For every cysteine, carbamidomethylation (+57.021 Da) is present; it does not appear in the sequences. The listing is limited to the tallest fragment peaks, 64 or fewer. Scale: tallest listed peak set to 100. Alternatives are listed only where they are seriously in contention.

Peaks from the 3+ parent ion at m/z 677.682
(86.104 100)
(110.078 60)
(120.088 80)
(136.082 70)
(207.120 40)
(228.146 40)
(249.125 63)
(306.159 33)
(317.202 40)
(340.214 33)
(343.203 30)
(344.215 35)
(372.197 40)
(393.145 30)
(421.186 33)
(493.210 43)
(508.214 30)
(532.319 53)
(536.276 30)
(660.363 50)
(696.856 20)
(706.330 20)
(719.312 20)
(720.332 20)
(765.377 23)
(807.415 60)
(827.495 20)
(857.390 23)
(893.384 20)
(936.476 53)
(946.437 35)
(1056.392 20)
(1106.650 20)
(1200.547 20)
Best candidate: MSFEFIGIGLEFQNTGIK, possible
Fragment assignments: 532.319 (y5), 660.363 (y6 +Q), 936.476 (y8 +EF)

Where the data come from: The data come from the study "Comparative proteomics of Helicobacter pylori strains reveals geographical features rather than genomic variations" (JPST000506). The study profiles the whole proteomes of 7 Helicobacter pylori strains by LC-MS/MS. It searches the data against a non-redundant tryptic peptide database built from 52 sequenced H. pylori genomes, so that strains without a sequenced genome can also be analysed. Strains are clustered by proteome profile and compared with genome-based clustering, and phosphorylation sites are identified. Sample details: organism: Helicobacter pylori. Digestion: trypsin.